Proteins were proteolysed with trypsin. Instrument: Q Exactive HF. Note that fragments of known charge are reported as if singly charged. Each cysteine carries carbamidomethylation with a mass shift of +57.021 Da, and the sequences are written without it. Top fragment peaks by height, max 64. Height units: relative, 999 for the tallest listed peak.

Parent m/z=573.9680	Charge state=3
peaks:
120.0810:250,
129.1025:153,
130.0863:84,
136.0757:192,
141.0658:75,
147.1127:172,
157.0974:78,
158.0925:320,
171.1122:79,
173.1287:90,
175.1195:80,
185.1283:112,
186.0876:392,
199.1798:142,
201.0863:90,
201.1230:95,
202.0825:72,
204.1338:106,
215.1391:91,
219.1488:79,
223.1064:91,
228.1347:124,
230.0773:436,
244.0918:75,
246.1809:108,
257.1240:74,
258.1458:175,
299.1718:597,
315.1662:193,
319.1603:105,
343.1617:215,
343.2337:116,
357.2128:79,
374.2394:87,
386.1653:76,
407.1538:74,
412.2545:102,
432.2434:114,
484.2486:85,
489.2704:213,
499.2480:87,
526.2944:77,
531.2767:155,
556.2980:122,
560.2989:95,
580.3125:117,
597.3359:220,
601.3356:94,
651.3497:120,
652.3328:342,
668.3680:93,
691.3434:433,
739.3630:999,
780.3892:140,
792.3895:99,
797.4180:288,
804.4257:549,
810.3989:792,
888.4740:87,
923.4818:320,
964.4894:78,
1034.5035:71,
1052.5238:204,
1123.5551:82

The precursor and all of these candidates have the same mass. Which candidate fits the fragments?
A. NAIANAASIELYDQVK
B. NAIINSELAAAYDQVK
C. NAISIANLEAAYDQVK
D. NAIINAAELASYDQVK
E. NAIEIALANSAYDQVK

Answer D: NAIINAAELASYDQVK.

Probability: 99%
Fragment ions:
  147.1127 y(1)
  246.1809 y(2)
  374.2394 y(3)
  489.2704 y(4)
  652.3328 y(5)
  739.3630 y(6)
  810.3989 y(7)
  923.4818 y(8)
  1052.5238 y(9)
  1123.5551 y(10)
  186.0876 b(2)
  299.1718 b(3)
  412.2545 b(4)
  526.2944 b(5)
  597.3359 b(6)
  668.3680 b(7)
  797.4180 b(8)
  129.1025 y(1)-H2O
  130.0863 y(1)-NH3
  357.2128 y(3)-NH3
  792.3895 y(7)-H2O
  1034.5035 y(9)-H2O
  580.3125 b(6)-NH3
  651.3497 b(7)-NH3
  780.3892 b(8)-NH3
  158.0925 a(2)
  185.1283 internal AI
  201.0863 internal AE
  228.1347 internal IN
  244.0918 internal DQ
  257.1240 internal NAA
  343.1617 internal DQV
  386.1653 internal NAAE
  407.1538 internal YDQ
  136.0757 Imm-Y